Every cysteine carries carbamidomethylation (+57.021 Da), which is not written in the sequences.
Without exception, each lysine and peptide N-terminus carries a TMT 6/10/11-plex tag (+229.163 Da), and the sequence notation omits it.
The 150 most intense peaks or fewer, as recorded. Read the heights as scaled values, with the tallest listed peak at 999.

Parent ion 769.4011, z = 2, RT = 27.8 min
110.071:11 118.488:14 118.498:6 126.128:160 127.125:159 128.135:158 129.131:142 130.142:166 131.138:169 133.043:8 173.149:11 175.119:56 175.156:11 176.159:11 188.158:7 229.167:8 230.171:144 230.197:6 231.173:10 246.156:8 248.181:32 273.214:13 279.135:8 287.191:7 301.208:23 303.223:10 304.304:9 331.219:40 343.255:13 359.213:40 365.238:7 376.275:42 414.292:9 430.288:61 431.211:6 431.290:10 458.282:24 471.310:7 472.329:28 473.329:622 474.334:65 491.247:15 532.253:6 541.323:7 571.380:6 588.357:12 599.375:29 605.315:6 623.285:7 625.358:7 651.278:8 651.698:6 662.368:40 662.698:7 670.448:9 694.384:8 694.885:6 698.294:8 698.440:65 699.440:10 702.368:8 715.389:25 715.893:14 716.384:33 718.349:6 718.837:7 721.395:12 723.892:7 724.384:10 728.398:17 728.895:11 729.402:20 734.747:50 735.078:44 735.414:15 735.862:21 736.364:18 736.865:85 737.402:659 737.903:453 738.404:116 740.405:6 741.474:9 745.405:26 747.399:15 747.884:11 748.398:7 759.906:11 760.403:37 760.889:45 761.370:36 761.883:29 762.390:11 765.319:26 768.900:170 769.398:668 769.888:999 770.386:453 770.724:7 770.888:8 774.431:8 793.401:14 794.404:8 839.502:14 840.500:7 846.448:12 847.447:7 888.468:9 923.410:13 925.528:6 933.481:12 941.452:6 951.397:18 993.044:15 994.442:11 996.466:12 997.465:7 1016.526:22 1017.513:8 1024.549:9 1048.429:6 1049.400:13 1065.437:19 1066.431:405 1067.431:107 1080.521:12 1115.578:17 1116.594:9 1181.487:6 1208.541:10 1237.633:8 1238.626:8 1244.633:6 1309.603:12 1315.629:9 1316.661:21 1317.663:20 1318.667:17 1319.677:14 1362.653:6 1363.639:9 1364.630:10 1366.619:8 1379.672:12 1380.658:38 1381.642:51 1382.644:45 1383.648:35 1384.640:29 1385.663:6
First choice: EVM(ox)STPVTCLR
How sure: probable
Mods: oxidation on M3; Calculated mass: 1536.7843 Da; Precursor error: +2.2 ppm; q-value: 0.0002; Organism: Rattus norvegicus; Precursor neutral mass: 1536.788 Da; Order not fixed by the main ion series: P6-L10
What each peak is: 126.128 reporter, 127.125 reporter, 128.135 reporter, 129.131 reporter, 130.142 reporter, 131.138 reporter, 133.043 imm(C(cam)), 175.119 y1, 230.171 tag ion, 231.173 tag ion+i, 331.219 a1, 359.213 b1, 430.288 a2, 431.211 y3-NH3, 431.290 a2+i, 458.282 b2, 532.253 y4-NH3, 541.323 b3-CH4SO, 605.315 b3, 729.402 b5-CH4SO, 737.402 precursor-CH4SO²⁺, 737.903 precursor-CH4SO²⁺+i, 738.404 precursor-CH4SO²⁺+2i, 745.405 y6, 760.403 precursor-H2O²⁺, 760.889 precursor-NH3²⁺, 769.398 precursor²⁺, 793.401 b5, 794.404 b5+i, 846.448 y7, 847.447 y7+i, 933.481 y8, 1016.526 y9-CH4SO, 1080.521 y9
Another precursor seems to contribute: TCCNWDPK, charge 2, m/z 769.88; its peaks: 376.275 y1, 473.329 y2, 491.247 b2, 588.357 y3, 651.278 b3, 765.319 b4, 951.397 b5, 1066.431 b6, 1208.541 y7

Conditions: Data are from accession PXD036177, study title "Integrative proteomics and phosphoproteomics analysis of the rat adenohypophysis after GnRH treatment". Taxon: Rattus norvegicus. Recorded for this sample: material: adenohypophysis; multiplexed conditions: negative control and GnRH (gonadorelin) treated. Enzymatic digestion was performed using trypsin. MS/MS on Q Exactive HF, fragmentation by HCD.